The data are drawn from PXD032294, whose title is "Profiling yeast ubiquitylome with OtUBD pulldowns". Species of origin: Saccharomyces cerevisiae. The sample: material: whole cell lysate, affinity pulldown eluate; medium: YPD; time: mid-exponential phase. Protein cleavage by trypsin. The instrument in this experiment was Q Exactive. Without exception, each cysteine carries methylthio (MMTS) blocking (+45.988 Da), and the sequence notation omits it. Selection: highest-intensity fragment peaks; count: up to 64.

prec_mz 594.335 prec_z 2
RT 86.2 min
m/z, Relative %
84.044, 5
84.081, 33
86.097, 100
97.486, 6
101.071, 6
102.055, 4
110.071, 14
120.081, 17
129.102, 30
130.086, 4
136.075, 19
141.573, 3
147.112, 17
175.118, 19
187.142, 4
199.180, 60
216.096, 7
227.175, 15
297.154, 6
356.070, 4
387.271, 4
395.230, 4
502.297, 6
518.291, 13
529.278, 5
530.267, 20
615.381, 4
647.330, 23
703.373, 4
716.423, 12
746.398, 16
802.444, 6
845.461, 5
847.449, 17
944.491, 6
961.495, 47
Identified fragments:
- 84.044: imm E-H2O
- 86.097: imm L/I
- 102.055: imm E
- 175.118: y1
- 199.180: a2
- 216.096: internal NT
- 227.175: b2
- 518.291: y4
- 529.278: y9-NH3^2
- 647.330: y5
- 746.398: y6
- 847.449: y7
- 961.495: y8
First choice: LINTVEETLR [99%]
Modified residues: none; Chemical formula: C51H90N14O18; Taxon: Saccharomyces cerevisiae; Precursor neutral mass: 1186.655 Da; Residues the ladder does not order: E7-L9